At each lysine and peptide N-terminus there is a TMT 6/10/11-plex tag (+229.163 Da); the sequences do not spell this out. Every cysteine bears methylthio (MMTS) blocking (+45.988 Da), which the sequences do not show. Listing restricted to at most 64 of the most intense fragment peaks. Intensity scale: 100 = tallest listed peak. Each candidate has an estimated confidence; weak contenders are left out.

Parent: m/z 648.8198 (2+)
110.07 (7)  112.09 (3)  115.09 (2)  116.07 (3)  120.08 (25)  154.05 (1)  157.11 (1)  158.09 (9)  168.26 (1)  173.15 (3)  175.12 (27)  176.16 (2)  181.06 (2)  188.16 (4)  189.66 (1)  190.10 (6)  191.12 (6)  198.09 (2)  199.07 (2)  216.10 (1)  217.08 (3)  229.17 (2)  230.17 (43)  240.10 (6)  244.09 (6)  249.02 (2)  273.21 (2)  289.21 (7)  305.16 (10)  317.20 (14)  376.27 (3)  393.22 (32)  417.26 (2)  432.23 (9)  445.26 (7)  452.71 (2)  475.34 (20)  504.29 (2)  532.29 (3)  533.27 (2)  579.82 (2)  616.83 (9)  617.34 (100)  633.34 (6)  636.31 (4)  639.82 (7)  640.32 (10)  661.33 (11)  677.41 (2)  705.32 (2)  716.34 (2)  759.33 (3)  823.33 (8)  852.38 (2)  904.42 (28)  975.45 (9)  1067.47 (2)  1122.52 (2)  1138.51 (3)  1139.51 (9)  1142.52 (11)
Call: SQSEQDAFR, 99%
Formula: C51[13C]4H86N15[15N]O20; Mass error: -4.5 ppm; Share of listed intensity explained: 54%; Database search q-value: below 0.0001; From protein: Homer protein homolog 1 (Homer1, Q9Z214); Protein positions: 327-335; Species: Rattus norvegicus; Precursor neutral mass: 1295.625 Da; Order not shown by the fragments: Q5-D6
What each peak is:
| m/z | ion |
|---|---|
| 175.12 | y1 |
| 393.22 | y3 |
| 636.31 | y5 |
| 852.38 | y7 |
| 317.20 | b1 |
| 445.26 | b2 |
| 532.29 | b3 |
| 661.33 | b4 |
| 904.42 | b6 |
| 975.45 | b7 |
| 1122.52 | b8 |
| 157.11 | y1-H2O |
| 158.09 | y1-NH3 |
| 305.16 | y2-NH3 |
| 289.21 | a1 |
| 417.26 | a2 |
| 504.29 | a3 |
| 633.34 | a4 |
| 639.82 | precursor-H2O++ |
| 198.09 | int. QS-H2O |
| 199.07 | int. SE-H2O |
| 216.10 | int. QS |
| 217.08 | int. SE |
| 244.09 | int. QD |
| 112.09 | Imm-R-NH3 |
| 120.08 | Imm-F |
| 230.17 | intact tag |
| 640.32 | precursor-H2O++ 13C |

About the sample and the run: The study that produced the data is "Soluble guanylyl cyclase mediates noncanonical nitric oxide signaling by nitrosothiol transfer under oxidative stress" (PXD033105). The study's record names Mus musculus and Rattus norvegicus. The peptides result from digestion with trypsin. Instrument of acquisition: Q Exactive HF.